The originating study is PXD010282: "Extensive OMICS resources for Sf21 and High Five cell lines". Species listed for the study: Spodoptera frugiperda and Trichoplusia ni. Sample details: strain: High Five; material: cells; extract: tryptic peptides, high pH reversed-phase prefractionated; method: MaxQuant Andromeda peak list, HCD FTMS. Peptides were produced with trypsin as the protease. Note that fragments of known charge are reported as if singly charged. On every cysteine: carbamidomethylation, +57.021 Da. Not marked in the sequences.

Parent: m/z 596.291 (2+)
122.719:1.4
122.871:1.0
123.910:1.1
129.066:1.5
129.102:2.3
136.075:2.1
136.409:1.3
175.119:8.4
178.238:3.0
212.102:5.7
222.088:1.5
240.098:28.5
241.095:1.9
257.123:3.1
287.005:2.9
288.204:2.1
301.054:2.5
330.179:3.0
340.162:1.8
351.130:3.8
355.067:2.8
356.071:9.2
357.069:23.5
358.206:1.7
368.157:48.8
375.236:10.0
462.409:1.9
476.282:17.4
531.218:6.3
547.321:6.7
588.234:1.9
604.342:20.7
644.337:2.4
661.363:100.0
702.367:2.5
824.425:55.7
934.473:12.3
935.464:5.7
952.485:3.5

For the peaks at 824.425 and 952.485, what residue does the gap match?
Here the gap is 128.060, a match for glutamine (Q) with its residue mass of 128.059.

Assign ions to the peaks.
175.12: y1 +R; 288.20: y2 +I; 375.24: y3 +S; 476.28: y4 +T; 547.32: y5 +A; 604.34: y6 +G; 661.36: y7 +G; 824.43: y8 +Y; 952.49: y9 +Q; 240.10: b2 +(-17.03)-QQ; 368.16: b3 +Q; 531.22: b4 +Y; 358.21: y3-NH3; 644.34: y7-NH3; 934.47: y9-H2O; 935.46: y9-NH3; 222.09: b2-H2O; 351.13: b3-NH3; 212.10: a2; 340.16: a3; 129.07: internal-GA; 257.12: internal-QQ; 136.08: Y immonium

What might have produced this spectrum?
1) (-17.03)-QQQYGGATSIR: very high

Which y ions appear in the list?
y1, y2, y3, y4, y5, y6, y7, y8 and y9.

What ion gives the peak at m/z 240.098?
The peak at m/z 240.098 belongs to b2, i.e. the first 2 residues (QQ), charge 1+.